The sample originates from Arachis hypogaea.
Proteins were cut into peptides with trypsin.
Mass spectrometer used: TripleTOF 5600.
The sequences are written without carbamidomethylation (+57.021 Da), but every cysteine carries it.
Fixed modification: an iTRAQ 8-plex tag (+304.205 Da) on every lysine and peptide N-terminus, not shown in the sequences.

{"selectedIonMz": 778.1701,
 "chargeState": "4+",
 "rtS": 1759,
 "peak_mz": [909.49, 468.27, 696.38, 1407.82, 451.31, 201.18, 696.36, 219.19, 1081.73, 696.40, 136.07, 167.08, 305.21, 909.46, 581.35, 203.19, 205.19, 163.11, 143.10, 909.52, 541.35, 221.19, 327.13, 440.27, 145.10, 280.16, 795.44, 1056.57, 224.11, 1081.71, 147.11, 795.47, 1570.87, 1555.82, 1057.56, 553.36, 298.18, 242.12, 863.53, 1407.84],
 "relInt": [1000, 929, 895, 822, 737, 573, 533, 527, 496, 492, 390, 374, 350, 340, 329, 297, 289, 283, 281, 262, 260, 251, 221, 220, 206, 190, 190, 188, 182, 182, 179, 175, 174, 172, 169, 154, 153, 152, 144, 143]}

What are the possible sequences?
YIDVNFEGPSLYPNDPTKK
Estimated confidence: high, 99%

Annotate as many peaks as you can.
b5 at 909.49; b1 at 468.27; b3 at 696.38; y1 at 451.31; imm Y at 136.07; cleaved tag at 305.21; b2 at 581.35; a1 at 440.27; b6 at 1056.57; y4 at 1081.71; b4 at 795.47; y8 at 1570.87; a2 at 553.36; y7 at 1407.84